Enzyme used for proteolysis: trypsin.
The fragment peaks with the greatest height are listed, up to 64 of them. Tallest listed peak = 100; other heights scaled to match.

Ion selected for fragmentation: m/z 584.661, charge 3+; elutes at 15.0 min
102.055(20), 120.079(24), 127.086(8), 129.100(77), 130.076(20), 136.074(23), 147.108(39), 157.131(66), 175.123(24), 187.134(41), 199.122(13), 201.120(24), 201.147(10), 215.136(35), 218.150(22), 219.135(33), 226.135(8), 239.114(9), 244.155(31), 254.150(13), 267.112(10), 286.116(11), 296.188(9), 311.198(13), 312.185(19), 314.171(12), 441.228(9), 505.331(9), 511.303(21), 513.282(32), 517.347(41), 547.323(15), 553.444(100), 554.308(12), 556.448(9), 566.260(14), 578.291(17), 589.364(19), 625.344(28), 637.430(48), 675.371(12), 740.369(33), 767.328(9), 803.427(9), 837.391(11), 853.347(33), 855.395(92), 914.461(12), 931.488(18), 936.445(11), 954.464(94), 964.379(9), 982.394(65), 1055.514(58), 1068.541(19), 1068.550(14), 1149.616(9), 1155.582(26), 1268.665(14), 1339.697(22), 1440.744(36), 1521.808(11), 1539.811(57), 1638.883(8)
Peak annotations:
imm(E): 102.055
y2: 218.150
y11²⁺: 578.291
y7: 675.371
y8: 803.427
y9-NH3: 914.461
y9: 931.488
y10: 1068.541
y11: 1155.582
y12: 1268.665
y13: 1339.697
y14: 1440.744
y15-H2O: 1521.808
y15: 1539.811
y16: 1638.883
Proposed sequence: IVVTAISHQQGGLTEAK (prob. 0.99)
PTMs: none; Calculated monoisotopic mass: 1750.9577 Da; Explained intensity: 18%; Stretches of unproven order: G11-E15, A16-K17